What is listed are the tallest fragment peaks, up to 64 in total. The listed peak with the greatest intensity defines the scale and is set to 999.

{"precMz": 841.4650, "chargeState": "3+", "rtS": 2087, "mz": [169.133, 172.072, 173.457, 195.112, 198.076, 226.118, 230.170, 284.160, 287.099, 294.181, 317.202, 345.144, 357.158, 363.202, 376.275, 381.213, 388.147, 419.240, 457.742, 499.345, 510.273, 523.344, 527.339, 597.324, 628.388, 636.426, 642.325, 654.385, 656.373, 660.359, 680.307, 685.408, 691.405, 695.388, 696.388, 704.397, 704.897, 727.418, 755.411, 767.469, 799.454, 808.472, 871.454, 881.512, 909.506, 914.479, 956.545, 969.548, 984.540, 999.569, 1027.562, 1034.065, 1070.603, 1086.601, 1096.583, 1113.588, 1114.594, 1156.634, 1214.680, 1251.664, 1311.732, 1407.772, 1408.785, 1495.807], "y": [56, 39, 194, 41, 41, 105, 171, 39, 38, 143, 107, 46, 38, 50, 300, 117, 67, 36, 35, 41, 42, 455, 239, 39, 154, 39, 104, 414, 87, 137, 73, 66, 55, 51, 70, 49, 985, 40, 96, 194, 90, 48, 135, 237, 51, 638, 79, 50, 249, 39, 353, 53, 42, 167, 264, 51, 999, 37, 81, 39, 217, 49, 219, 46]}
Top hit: [TMT6plex]-SPITGNDLSPPVSFNLMFK[TMT6plex] (very high, 99%)
Modified residues: a TMT 6/10/11-plex tag on the N-terminus and a TMT 6/10/11-plex tag on K19 | Chemical formula: C110[13C]8H186N24[15N]2O32S | Matched intensity: 78% | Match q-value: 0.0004 | Protein: Glycine--tRNA ligase (GARS1, P41250) | Protein positions: 265-283 | Measured neutral mass: 2521.373 Da | Residues the ladder does not order: P2-I3, S13-F14
Annotated peaks: 376.28 = y1+, 523.34 = y2+, 654.39 = y3+, 767.47 = y4+, 881.51 = y5+, 1214.68 = y8+, 1311.73 = y9+, 656.37 = y9++, 1408.79 = y10+, 704.90 = y10++, 1495.81 = y11+, 317.20 = b1+, 527.34 = b3+, 628.39 = b4+, 685.41 = b5+, 799.45 = b6+, 914.48 = b7+, 1027.56 = b8+, 1114.59 = b9+, 1407.77 = b12+, 696.39 = y10-NH3++, 1096.58 = b9-H2O+, 499.35 = a3+, 999.57 = a8+, 1086.60 = a9+, 172.07 = int(GN), 195.11 = int(PP), 284.16 = int(PVS), 287.10 = int(GND), 294.18 = int(PPV), 381.21 = int(SPPV), 388.15 = int(TGND), 642.33 = int(PPVSFN), 230.17 = whole tag

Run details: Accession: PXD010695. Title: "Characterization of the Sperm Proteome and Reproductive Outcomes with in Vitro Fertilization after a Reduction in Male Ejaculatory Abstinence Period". In terms of species, the sample is from Homo sapiens. Recorded for this sample: material: sperm from semen; clinical group: normal. Proteolysis: trypsin. The fragmentation method was HCD, and the measurements were made on Orbitrap Fusion.